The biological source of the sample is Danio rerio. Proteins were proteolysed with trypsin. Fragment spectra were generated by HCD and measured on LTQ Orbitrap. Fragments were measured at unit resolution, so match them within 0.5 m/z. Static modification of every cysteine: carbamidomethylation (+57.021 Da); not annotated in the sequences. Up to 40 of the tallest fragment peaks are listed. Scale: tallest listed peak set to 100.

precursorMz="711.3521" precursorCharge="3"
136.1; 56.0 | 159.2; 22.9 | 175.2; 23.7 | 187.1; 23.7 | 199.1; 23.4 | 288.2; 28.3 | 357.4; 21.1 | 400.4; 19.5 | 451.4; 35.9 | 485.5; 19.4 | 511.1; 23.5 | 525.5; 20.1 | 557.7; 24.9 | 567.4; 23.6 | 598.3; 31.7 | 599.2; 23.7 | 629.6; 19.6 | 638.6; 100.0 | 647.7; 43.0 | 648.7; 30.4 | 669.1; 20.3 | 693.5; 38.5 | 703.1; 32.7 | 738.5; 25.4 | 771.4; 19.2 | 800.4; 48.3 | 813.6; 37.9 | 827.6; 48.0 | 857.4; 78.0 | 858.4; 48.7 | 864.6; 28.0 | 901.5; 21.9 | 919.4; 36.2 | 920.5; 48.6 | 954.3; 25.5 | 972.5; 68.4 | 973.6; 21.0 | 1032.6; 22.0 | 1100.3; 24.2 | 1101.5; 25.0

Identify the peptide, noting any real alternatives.
IHFLGTSYLQDGPEGNDIR
Assignment confidence: confident, 99%

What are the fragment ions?
136.1 -> immonium Y, 175.2 -> y1, 288.2 -> y2, 511.1 -> b4, 638.6 -> b11²⁺, 669.1 -> b6, 703.1 -> y6, 738.5 -> b7-H2O, 800.4 -> y7, 857.4 -> y8, 858.4 -> y8+i, 901.5 -> b8-H2O, 919.4 -> b8, 972.5 -> y9, 973.6 -> y9+i, 1032.6 -> b9, 1100.3 -> y10

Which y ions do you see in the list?
y1, y2, y6, y7, y8, y9 and y10.

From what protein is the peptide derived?
AMP deaminase (ampd1, Q6P3G5), residues 669 to 687.

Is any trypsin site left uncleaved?
No, none.

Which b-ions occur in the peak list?
b4, b6, b8, b9 and b11.